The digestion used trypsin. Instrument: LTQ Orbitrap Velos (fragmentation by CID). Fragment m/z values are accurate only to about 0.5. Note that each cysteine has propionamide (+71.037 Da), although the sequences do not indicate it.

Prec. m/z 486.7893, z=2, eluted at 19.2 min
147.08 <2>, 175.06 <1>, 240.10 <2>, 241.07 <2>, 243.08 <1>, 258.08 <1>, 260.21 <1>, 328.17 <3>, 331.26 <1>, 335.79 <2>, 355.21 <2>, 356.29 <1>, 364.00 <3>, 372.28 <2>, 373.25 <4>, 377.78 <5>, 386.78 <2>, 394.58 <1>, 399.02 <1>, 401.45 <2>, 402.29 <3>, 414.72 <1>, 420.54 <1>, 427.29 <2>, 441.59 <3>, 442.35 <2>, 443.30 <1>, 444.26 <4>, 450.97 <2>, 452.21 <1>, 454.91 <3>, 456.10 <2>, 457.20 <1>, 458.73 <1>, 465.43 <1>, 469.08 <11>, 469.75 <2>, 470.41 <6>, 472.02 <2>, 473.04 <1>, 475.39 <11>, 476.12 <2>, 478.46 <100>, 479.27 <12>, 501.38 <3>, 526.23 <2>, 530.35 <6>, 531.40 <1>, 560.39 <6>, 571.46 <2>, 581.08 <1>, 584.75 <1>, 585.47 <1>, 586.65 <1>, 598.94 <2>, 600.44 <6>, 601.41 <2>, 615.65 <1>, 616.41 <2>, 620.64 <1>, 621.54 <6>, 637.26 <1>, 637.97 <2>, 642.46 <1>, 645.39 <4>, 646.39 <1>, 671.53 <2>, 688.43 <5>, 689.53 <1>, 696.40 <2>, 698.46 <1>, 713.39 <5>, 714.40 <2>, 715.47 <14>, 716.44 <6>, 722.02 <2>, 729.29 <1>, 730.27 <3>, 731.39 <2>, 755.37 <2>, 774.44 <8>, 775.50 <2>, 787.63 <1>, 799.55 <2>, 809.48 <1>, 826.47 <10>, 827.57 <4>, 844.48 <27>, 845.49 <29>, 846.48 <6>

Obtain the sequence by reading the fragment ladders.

Precursor: m/z 486.7893; charge: 2+; neutral mass: 971.564 Da.

y series from the C-terminal end, starting value H2O + H+ (19.018):
y? 402.29: +383.27 = a gap that this step does not resolve
y? 501.38: +99.09 = V
y? 600.44: +99.06 = V
y? 715.47: +115.03 = D
y? 844.48: +129.01 = E
The last y ion falls 128.09 short of MH+, which corresponds to K/Q

For the b series, read from the N-terminus and start from a proton (1.007):
b? 373.25: +372.24 = perhaps W + W
b? 713.39: +340.14 = a gap that this step does not resolve
b? 826.47: +113.08 = L/I
The last b ion falls 128.09 short of MH+ minus water, which corresponds to K/Q

Given the precursor mass, the b ion at 713.39 and the y ion at 402.29 break bonds that are 142.10 apart: perhaps A + A

These singly charged ions give only part of the sequence: (K/Q)EDVV<142.10>L(K/Q). I and L are not distinguished.

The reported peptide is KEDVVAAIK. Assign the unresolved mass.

The gap of 142.10 is AA, calculated 142.074.
Its calculated mass is 971.565 Da, and the precursor gives 971.564.

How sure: 0.99
Ions assigned:
- b2-H2O, 240.10
- b3, 373.25
- y4, 402.29
- a4, 444.26
- y5, 501.38
- y6, 600.44
- y6 M+1, 601.41
- b7-NH3, 696.40
- b7, 713.39
- b7 M+1, 714.40
- y7, 715.47
- y7 M+1, 716.44
- b8, 826.47
- b8 M+1, 827.57
- y8, 844.48